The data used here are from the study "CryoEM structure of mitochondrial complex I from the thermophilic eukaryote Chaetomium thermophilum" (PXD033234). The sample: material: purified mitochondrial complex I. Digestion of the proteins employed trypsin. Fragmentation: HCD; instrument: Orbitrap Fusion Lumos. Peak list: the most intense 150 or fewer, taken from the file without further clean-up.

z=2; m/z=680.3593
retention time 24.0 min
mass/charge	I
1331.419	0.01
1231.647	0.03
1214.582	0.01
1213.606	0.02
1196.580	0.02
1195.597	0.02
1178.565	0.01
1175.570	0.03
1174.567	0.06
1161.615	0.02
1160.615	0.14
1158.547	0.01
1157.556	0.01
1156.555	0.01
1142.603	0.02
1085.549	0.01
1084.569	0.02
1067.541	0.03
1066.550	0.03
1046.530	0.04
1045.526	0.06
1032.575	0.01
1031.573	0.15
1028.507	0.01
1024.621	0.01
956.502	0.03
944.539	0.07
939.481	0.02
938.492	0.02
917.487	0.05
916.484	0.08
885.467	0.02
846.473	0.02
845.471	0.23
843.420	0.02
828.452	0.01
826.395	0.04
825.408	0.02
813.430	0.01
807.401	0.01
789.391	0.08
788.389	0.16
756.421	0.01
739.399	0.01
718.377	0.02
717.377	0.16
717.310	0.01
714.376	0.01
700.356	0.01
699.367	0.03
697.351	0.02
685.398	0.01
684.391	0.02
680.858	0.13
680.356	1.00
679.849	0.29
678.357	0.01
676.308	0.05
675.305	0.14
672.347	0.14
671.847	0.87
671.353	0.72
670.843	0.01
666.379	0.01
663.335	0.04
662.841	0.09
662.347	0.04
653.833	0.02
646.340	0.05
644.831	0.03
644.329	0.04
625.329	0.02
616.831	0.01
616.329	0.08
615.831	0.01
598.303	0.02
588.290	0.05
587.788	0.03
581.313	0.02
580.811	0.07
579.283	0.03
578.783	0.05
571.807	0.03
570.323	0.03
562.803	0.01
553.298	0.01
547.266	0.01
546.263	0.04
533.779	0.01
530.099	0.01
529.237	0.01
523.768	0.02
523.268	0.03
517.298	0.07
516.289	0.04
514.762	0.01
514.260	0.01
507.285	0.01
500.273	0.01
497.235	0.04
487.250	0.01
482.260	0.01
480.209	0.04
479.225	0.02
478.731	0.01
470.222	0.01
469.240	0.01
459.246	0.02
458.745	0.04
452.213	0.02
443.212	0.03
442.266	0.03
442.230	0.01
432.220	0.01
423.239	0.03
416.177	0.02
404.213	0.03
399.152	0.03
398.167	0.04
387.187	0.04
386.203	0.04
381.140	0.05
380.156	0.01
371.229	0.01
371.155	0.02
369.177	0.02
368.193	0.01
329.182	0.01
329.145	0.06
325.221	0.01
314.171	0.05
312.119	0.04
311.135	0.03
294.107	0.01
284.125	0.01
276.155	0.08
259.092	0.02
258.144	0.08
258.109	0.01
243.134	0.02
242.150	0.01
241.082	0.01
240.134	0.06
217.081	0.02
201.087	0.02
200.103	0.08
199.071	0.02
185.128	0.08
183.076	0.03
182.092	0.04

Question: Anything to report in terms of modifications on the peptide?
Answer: No, none.

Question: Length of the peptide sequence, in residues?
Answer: 12 residues.

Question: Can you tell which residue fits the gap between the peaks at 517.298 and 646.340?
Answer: The gap amounts to 129.042; the matching residue is glutamate (E) at residue mass 129.043.

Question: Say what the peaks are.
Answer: [(276.155, "y2+"), (404.213, "y3+"), (517.298, "y4+"), (646.340, "y5+"), (717.377, "y6+"), (845.471, "y7+"), (423.239, "y7++"), (944.539, "y8+"), (1031.573, "y9+"), (516.289, "y9++"), (1160.615, "y10+"), (580.811, "y10++"), (1231.647, "y11+"), (616.329, "y11++"), (200.103, "b2+"), (329.145, "b3+"), (416.177, "b4+"), (714.376, "b7+"), (843.420, "b8+"), (956.502, "b9+"), (1084.569, "b10+"), (1213.606, "b11+"), (258.144, "y2-H2O+"), (386.203, "y3-H2O+"), (387.187, "y3-NH3+"), (500.273, "y4-NH3+"), (699.367, "y6-H2O+"), (700.356, "y6-NH3+"), (828.452, "y7-NH3+"), (507.285, "y9-H2O++"), (1142.603, "y10-H2O+"), (571.807, "y10-H2O++"), (182.092, "b2-H2O+"), (183.076, "b2-NH3+"), (311.135, "b3-H2O+"), (312.119, "b3-NH3+"), (398.167, "b4-H2O+"), (399.152, "b4-NH3+"), (497.235, "b5-H2O+"), (625.329, "b6-H2O+"), (697.351, "b7-NH3+"), (825.408, "b8-H2O+"), (826.395, "b8-NH3+"), (938.492, "b9-H2O+"), (939.481, "b9-NH3+"), (1066.550, "b10-H2O+"), (533.779, "b10-H2O++"), (1195.597, "b11-H2O+"), (1196.580, "b11-NH3+"), (598.303, "b11-H2O++"), (671.353, "p-H2O++"), (671.847, "p-NH3++"), (680.356, "p++"), (199.071, "int. ES-H2O"), (201.087, "int. AE"), (217.081, "int. ES"), (242.150, "int. LQ"), (243.134, "int. EL"), (258.109, "int. QE"), (329.182, "int. KAE"), (442.230, "int. AELQ"), (442.266, "int. KAEL"), (581.313, "y10++ 13C"), (616.831, "y11++ 13C"), (672.347, "p-NH3++ 13C"), (680.858, "p++ 13C"), (718.377, "y6+ 13C"), (846.473, "y7+ 13C"), (1032.575, "y9+ 13C"), (1161.615, "y10+ 13C")]

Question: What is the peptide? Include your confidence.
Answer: QAESVKAELQEK
How sure: confident, 99%
Likely also present: ALEEKIENQER, 2+, precursor 679.85. Ions: b2+ 185.128, b3+ 314.171, y3+ 432.220, b4+ 443.212, y4+ 546.263, y5+ 675.305, b6+ 684.391, y6+ 788.389, b7+ 813.430, y7+ 916.484, y8+ 1045.526, y9+ 1174.567